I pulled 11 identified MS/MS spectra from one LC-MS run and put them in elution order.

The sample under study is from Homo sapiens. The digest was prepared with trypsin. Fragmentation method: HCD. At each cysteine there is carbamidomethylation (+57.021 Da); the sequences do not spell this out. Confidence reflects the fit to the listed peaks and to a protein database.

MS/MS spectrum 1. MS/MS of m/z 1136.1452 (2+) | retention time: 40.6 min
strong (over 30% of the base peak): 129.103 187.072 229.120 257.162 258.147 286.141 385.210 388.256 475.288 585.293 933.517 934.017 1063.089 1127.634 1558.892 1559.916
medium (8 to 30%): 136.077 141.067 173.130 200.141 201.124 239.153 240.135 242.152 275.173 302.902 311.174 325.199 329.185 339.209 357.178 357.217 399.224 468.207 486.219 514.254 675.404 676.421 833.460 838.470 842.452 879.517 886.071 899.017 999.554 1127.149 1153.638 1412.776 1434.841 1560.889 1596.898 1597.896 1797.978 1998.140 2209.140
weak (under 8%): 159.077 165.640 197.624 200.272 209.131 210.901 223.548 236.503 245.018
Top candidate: GEVVEAKPARPVTVYSISLQK (0.99)
Calculated mass: 2270.2634 Da | Bond coverage: 13 of 20 | Protein: Pseudouridylate synthase TRUB1 (TRUB1, Q8WWH5) | Residues: 217-237
Fragment matches: 286.14 is b3 | 258.15 is a3 | 475.29 is y4 | 129.10 is y1-H2O | 1558.89 is y14 | 187.07 is b2 | 934.02 is b18-NH3 2+ | 585.29 is b6 | 1127.63 is precursor-NH3 2+ | 933.52 is b18-H2O 2+ | 388.26 is y3 | 257.16 is y2-H2O | 229.12 is int(EV) | 385.21 is b4 | 1063.09 is b20 2+ | 325.20 is int(PAR) | 879.52 is y16 2+ | 201.12 is int(VT) | 838.47 is y7 | 1127.15 is precursor-H2O 2+ | 275.17 is y2 | 675.40 is y6 | 173.13 is int(VT-CO) | 1597.90 is b15 M+1 | 1596.90 is b15 | 514.25 is b5 | 833.46 is b16-H2O 2+ | 200.14 is int(AK) | 842.45 is b16 2+ | 357.22 is a4 | 136.08 is Imm-Y | 311.17 is int(EAK-H2O) | 329.19 is int(EAK) | 242.15 is int(LQ) | 399.22 is int(VVEA) | 159.08 is a2

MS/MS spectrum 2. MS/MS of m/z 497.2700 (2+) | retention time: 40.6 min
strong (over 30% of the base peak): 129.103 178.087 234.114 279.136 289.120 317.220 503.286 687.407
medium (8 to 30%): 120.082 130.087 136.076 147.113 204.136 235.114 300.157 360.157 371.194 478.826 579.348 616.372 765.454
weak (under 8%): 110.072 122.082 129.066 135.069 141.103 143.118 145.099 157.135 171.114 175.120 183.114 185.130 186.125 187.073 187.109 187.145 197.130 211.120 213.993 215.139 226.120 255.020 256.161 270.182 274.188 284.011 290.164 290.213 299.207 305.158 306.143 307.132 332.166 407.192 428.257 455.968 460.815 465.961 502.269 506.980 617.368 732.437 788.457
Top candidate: [Acetyl]-YTAIGELGK (0.99)
Calculated mass: 992.5179 Da | Bond coverage: 7 of 8 | Protein: Pseudouridylate synthase TRUB1 (TRUB1, Q8WWH5) | Residues: 149-157
Fragment matches: 178.09 is a1 | 687.41 is y7 | 289.12 is b2-H2O | 279.14 is a2 | 503.29 is y5 | 317.22 is y3 | 129.10 is y1-H2O | 204.14 is y2 | 136.08 is Imm-Y | 616.37 is y6 | 147.11 is y1 | 360.16 is b3-H2O | 130.09 is y1-NH3 | 300.16 is int(IGE) | 371.19 is int(AIGE) | 157.14 is int(AI-CO) | 187.07 is int(GE) | 788.46 is y8 | 187.11 is y2-NH3 | 185.13 is int(AI) | 186.13 is y2-H2O | 299.21 is y3-H2O | 428.26 is y4-H2O | 171.11 is int(IG) | 307.13 is b2 | 143.12 is int(IG-CO)

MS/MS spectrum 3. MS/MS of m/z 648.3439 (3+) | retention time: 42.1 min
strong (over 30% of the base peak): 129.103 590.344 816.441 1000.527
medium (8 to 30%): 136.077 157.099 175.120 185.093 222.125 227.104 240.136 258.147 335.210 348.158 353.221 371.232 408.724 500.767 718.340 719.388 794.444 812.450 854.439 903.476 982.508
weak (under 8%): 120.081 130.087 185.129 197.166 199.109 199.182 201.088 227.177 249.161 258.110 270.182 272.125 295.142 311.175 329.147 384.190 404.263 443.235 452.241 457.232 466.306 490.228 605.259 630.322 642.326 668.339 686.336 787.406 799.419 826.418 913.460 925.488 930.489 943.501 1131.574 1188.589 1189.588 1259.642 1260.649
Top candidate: EKLLAEAGMPSPEWTKR (0.99)
Calculated mass: 1941.9982 Da | Bond coverage: 12 of 16 | Protein: Pseudouridylate synthase TRUB1 (TRUB1, Q8WWH5) | Residues: 91-107
Fragment matches: 1000.53 is y8 | 816.44 is y6 | 590.34 is y4 | 408.72 is y6 2+ | 240.14 is b2-H2O | 175.12 is y1 | 903.48 is y7 | 185.09 is int(PS) | 500.77 is y8 2+ | 719.39 is y5 | 157.10 is int(PS-CO) | 371.23 is b3 | 258.15 is b2 | 982.51 is y8-H2O | 227.10 is int(PE) | 353.22 is b3-H2O | 812.45 is b8 | 794.44 is b8-H2O | 404.26 is y3 | 201.09 is int(AE) | 199.11 is int(PE-CO) | 329.15 is int(AEAG) | 258.11 is int(EAG) | 1189.59 is y10 M+1 | 199.18 is int(LL-CO) | 943.50 is b9 | 452.24 is y7 2+ | 1188.59 is y10 | 630.32 is y11 2+ | 466.31 is b4-H2O | 272.13 is int(AEA) | 799.42 is y6-NH3 | 227.18 is int(LL) | 642.33 is int(PEWTK) | 668.34 is b13-H2O 2+ | 925.49 is b9-H2O | 1131.57 is y9 | 185.13 is int(LA) | 443.24 is y7-H2O 2+

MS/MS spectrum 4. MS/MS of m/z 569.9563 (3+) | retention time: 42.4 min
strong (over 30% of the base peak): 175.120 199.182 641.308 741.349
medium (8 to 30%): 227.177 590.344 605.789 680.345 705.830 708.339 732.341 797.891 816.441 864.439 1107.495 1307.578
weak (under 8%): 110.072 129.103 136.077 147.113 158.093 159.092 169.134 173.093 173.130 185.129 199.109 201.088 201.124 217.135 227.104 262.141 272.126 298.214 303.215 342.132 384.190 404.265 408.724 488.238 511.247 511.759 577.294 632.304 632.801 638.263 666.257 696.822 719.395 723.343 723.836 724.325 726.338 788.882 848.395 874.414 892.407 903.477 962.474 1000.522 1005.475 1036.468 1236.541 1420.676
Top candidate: LLAEAESELSCTKEK (0.90)
Calculated mass: 1706.8397 Da | Bond coverage: 6 of 14 | Protein: Centriolin (CNTRL, Q7Z7A1) | Residues: 1441-1455
Fragment matches: 741.35 is y13 2+ | 199.18 is a2 | 641.31 is y11 2+ | 227.18 is b2 | 797.89 is y14 2+ | 705.83 is y12 2+ | 708.34 is b13-NH3 2+ | 605.79 is y10 2+ | 732.34 is y13-H2O 2+ | 129.10 is y1-H2O | 696.82 is y12-H2O 2+ | 201.09 is int(AE) | 298.21 is b3 | 201.12 is int(LS) | 788.88 is y14-H2O 2+ | 147.11 is y1 | 185.13 is int(LA) | 173.13 is int(LS-CO) | 173.09 is int(AE-CO) | 632.30 is y11-H2O 2+ | 272.13 is int(AEA)

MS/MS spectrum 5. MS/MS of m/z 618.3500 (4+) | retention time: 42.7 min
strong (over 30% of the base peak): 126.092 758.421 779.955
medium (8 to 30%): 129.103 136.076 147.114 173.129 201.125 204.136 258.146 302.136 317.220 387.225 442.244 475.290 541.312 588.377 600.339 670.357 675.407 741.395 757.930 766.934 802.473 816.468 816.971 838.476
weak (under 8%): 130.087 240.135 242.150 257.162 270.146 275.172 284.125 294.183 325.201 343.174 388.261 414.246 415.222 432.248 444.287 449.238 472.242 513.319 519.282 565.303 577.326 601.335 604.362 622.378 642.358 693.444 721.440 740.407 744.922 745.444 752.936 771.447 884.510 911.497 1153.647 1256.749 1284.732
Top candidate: RGEVVEAK[Carbamyl]PARPVTVYSISLQK (0.99)
Calculated mass: 2469.3704 Da | Bond coverage: 13 of 21 | Protein: Pseudouridylate synthase TRUB1 (TRUB1, Q8WWH5) | Residues: 216-237
Fragment matches: 758.42 is b14-H2O 2+ | 779.96 is y14 2+ | 136.08 is Imm-Y | 475.29 is y4 | 675.41 is y6 | 670.36 is b6 | 129.10 is y1-H2O | 741.40 is b7 | 258.15 is y2-NH3 | 838.48 is y7 | 442.24 is b4 | 201.13 is int(VT) | 816.97 is b15 2+ | 541.31 is b5 | 173.13 is int(VT-CO) | 147.11 is y1 | 588.38 is y5 | 257.16 is y2-H2O | 343.17 is b3 | 513.32 is a5 | 275.17 is y2 | 130.09 is y1-NH3 | 242.15 is int(LQ) | 642.36 is a6 | 388.26 is y3 | 771.45 is y14-NH3 2+ | 325.20 is int(PAR) | 1153.65 is b21-H2O 2+ | 414.25 is a4

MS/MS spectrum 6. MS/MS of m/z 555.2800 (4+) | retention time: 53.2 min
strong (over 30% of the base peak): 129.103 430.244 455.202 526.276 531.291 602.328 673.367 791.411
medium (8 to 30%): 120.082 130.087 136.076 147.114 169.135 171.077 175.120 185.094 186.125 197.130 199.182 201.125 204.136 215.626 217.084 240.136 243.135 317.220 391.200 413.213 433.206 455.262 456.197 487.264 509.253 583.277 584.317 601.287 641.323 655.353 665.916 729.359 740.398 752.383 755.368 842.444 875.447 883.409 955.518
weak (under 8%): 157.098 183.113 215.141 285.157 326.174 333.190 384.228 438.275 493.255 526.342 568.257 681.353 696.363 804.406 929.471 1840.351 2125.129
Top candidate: TDTSPVLETAGTVAAMAATPSAR (0.90)
Calculated mass: 2217.0947 Da | Bond coverage: 10 of 22 | Protein: Pseudouridylate synthase TRUB1 (TRUB1, Q8WWH5) | Residues: 16-38
Fragment matches: 430.24 is y4 | 602.33 is y6 | 673.37 is y7 | 531.29 is y5 | 655.35 is y7-H2O | 175.12 is y1 | 584.32 is y6-H2O | 217.08 is b2 | 413.21 is y4-NH3 | 601.29 is b6 | 875.45 is y9 | 215.63 is y4 2+ | 583.28 is b6-H2O | 804.41 is y8 | 696.36 is b7-H2O | 333.19 is y3

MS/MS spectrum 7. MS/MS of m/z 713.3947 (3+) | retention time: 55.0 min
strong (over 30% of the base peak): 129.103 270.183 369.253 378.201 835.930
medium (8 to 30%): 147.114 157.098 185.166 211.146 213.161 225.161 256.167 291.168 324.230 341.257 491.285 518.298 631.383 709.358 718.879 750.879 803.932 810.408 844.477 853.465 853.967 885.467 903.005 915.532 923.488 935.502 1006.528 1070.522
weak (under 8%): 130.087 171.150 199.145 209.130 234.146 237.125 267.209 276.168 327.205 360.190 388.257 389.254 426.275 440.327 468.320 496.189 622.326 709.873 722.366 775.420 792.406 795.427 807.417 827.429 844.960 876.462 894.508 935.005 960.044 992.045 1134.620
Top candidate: GVLVVGIGSGTKM[Oxidation]LTSMLSGSK (0.99)
Calculated mass: 2137.1487 Da | Bond coverage: 17 of 21 | Protein: Pseudouridylate synthase TRUB1 (TRUB1, Q8WWH5) | Residues: 126-147
Fragment matches: 270.18 is b3 | 129.10 is a2 | 369.25 is b4 | 378.20 is y4 | 835.93 is y17 2+ | 185.17 is int(VL-CO) | 803.93 is y17-CH4SO 2+ | 885.47 is y18 2+ | 853.97 is y18-CH4SO 2+ M+1 | 157.10 is b2 | 341.26 is a4 | 810.41 is y8 | 853.47 is y18-CH4SO 2+ | 709.36 is y7 | 718.88 is y15-CH4SO 2+ | 256.17 is int(VVG) | 1006.53 is y10-CH4SO | 213.16 is int(VL) | 750.88 is y15 2+ | 291.17 is y3 | 491.29 is y5 | 935.50 is y19 2+ M+1 | 923.49 is y9 | 147.11 is y1 | 903.01 is y19-CH4SO 2+ | 1070.52 is y10 | 807.42 is y16 2+ | 622.33 is y6 | 130.09 is y1-NH3 | 775.42 is y16-CH4SO 2+ | 876.46 is y18-H2O 2+ | 440.33 is a5 | 935.01 is y19 2+ | 171.15 is int(VV-CO) | 234.15 is y2 | 327.21 is int(VGIG) | 360.19 is y4-H2O | 1134.62 is y11-CH4SO | 199.15 is int(VV) | 722.37 is y14 2+ | 468.32 is b5

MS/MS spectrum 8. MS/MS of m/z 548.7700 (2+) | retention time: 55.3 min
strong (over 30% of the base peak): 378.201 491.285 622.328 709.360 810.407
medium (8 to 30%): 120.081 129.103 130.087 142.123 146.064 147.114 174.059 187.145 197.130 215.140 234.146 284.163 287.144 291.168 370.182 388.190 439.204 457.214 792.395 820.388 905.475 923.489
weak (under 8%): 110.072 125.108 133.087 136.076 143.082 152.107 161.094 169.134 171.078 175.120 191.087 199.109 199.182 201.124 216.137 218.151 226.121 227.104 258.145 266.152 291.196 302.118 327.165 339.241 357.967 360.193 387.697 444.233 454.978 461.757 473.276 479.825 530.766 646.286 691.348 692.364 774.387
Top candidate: [Acetyl]-MLTSMLSGSK (0.90)
Calculated mass: 1095.5304 Da | Bond coverage: 9 of 9 | Protein: Pseudouridylate synthase TRUB1 (TRUB1, Q8WWH5) | Residues: 138-147
Fragment matches: 709.36 is y7 | 810.41 is y8 | 378.20 is y4 | 622.33 is y6 | 491.29 is y5 | 129.10 is y1-H2O | 287.14 is b2 | 187.15 is int(LT-CO) | 291.17 is y3 | 146.06 is a1 | 215.14 is int(LT) | 147.11 is y1 | 457.21 is b4-H2O | 234.15 is y2 | 792.40 is y8-H2O | 130.09 is y1-NH3 | 174.06 is b1 | 923.49 is y9 | 905.48 is y9-H2O | 370.18 is b3-H2O | 197.13 is int(LT-H2O) | 388.19 is b3 | 216.14 is y2-H2O | 360.19 is a3 | 201.12 is int(LS) | 691.35 is y7-H2O | 473.28 is y5-H2O | 258.15 is int(LSG)

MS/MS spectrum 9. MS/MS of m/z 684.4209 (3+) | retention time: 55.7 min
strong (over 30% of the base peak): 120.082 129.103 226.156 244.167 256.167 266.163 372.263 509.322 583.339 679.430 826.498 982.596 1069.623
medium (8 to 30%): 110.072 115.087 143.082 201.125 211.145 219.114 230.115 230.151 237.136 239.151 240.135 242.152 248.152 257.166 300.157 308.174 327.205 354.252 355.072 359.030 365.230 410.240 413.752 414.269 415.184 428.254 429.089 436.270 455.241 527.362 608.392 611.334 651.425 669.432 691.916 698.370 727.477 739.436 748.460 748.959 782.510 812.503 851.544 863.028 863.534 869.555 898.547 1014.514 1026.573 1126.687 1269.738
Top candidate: AALATKLLSLSGVFAVHKPK (0.99)
Calculated mass: 2050.2303 Da | Bond coverage: 17 of 19 | Protein: Pseudouridylate synthase TRUB1 (TRUB1, Q8WWH5) | Residues: 59-78
Fragment matches: 129.10 is y1-H2O | 266.16 is int(HK) | 826.50 is y7 | 244.17 is y2 | 679.43 is y6 | 583.34 is y11-NH3 2+ | 256.17 is b3 | 120.08 is Imm-F | 1069.62 is y10 | 509.32 is y4 | 372.26 is y3 | 982.60 is y9 | 226.16 is y2-H2O | 608.39 is y5 | 110.07 is Imm-H | 436.27 is int(AVHK) | 201.13 is int(LS) | 237.14 is int(VH) | 782.51 is b8 | 413.75 is y7 2+ | 1126.69 is b12 | 365.23 is int(VHK) | 869.56 is b9 | 455.24 is int(FAVH) | 669.43 is b7 | 308.17 is int(AVH) | 143.08 is b2 | 863.53 is y16 2+ M+1 | 230.15 is int(TK) | 115.09 is a2 | 651.43 is b7-H2O | 851.54 is b9-H2O | 748.96 is y14 2+ M+1 | 327.21 is b4 | 691.92 is y13 2+ | 748.46 is y14 2+ | 428.25 is b5 | 863.03 is y16 2+ | 219.11 is int(FA) | 1269.74 is y12 | 410.24 is b5-H2O | 354.25 is y3-H2O | 898.55 is y17 2+ | 812.50 is y15 2+

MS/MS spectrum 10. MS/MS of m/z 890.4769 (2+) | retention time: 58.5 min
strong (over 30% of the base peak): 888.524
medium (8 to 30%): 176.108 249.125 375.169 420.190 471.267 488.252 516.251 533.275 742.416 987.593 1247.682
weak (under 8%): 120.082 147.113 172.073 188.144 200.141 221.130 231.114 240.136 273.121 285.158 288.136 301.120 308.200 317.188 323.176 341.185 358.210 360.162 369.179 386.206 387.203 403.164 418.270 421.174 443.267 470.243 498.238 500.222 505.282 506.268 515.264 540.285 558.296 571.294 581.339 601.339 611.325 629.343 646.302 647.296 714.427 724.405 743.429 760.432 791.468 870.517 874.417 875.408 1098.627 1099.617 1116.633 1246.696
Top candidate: FTGNIMQ[Deamidated]VPPLYSALK (0.99)
Calculated mass: 1778.9277 Da | Bond coverage: 9 of 15 | Protein: Pseudouridylate synthase TRUB1 (TRUB1, Q8WWH5) | Residues: 189-204
Fragment matches: 888.52 is y8 | 1247.68 is y11 | 987.59 is y9 | 249.13 is b2 | 516.25 is b5-NH3 | 533.28 is b5 | 420.19 is b4 | 870.52 is y8-H2O | 273.12 is int(TGN) | 418.27 is y4 | 1116.63 is y10 | 120.08 is Imm-F | 791.47 is y7 | 221.13 is a2 | 308.20 is int(PPL) | 1098.63 is y10-H2O | 386.21 is int(TGNI) | 558.30 is int(PPLYS) | 288.14 is b3-H2O | 403.16 is b4-NH3 | 505.28 is a5 | 172.07 is int(GN) | 231.11 is b2-H2O | 285.16 is int(GNI) | 646.30 is b6-H2O | 647.30 is b6-NH3 | 515.26 is b5-H2O | 360.16 is int(MQ[Deamidated]V) | 875.41 is b8-NH3 | 147.11 is y1 | 874.42 is b8-H2O | 1099.62 is y10-NH3

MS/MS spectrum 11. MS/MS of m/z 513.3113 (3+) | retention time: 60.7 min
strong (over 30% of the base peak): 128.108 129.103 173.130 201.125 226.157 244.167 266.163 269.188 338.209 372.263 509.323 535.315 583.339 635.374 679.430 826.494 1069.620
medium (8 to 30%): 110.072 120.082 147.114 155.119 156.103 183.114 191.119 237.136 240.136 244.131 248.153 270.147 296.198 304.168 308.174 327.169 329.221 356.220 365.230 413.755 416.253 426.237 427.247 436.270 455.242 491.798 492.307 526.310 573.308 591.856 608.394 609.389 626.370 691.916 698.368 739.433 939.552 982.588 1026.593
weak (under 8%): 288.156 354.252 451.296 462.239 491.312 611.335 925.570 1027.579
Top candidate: [Acetyl]-LLSLSGVFAVHKPK (0.99)
Calculated mass: 1536.9028 Da | Bond coverage: 13 of 13 | Protein: Pseudouridylate synthase TRUB1 (TRUB1, Q8WWH5) | Residues: 65-78
Fragment matches: 826.49 is y7 | 266.16 is int(HK) | 173.13 is int(LS-CO) | 244.17 is y2 | 128.11 is a1 | 583.34 is y11-NH3 2+ | 201.13 is int(LS) | 535.32 is y10 2+ | 679.43 is y6 | 338.21 is b3-H2O | 129.10 is y1-H2O | 226.16 is y2-H2O | 635.37 is y12 2+ | 269.19 is b2 | 509.32 is y4 | 372.26 is y3 | 1069.62 is y10 | 156.10 is b1 | 608.39 is y5 | 436.27 is int(AVHK) | 591.86 is y11 2+ | 120.08 is Imm-F | 183.11 is int(LS-H2O) | 237.14 is int(VH) | 455.24 is int(FAVH) | 110.07 is Imm-H | 244.13 is int(SGV) | 982.59 is y9 | 491.80 is y9 2+ | 691.92 is y13 2+ | 365.23 is int(VHK) | 526.31 is y10-H2O 2+ | 413.76 is y7 2+ | 308.17 is int(AVH) | 270.15 is int(SLS-H2O) | 147.11 is y1 | 626.37 is y12-H2O 2+ | 304.17 is int(GVF) | 356.22 is b3 | 354.25 is y3-H2O | 451.30 is b4-H2O | 491.31 is y4-H2O | 288.16 is int(SLS) | 925.57 is y8